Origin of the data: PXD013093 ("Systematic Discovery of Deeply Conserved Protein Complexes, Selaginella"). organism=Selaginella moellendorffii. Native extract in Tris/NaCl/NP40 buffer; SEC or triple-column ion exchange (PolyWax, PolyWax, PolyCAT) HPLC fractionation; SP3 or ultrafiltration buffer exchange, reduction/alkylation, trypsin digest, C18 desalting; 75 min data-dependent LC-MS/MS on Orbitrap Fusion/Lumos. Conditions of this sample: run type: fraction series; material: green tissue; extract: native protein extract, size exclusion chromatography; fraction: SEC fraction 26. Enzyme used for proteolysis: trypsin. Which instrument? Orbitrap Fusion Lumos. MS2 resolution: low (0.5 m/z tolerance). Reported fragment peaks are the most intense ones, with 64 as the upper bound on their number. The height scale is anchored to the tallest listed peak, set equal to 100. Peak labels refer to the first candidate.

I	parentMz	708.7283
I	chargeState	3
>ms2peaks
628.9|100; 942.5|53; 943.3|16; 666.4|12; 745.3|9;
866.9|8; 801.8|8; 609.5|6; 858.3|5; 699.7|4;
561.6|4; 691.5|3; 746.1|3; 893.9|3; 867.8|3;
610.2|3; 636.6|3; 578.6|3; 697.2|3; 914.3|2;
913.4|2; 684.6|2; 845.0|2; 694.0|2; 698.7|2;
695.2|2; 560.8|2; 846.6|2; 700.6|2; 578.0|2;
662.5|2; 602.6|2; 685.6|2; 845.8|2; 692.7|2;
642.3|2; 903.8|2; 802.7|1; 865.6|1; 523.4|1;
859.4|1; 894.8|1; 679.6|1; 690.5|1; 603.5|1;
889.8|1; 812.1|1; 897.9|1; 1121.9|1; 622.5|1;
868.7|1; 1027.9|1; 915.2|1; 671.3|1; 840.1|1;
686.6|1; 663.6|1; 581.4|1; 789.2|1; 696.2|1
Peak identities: y(11)^2 = 609.5, y(14)^2 = 745.3, y(18)^2 = 942.5, b(7) = 636.6
Hits:
- AGLPALLASIGEQDADKVSIR | 90%
PTMs: none
Molecular formula: C92H158N26O31
Precursor error: +2.1 ppm
Share of listed intensity explained: 23%
From protein: PPIase cyclophilin-type domain-containing protein (SELMODRAFT_73714, D8QQ68)
Observed mass: 2123.163 Da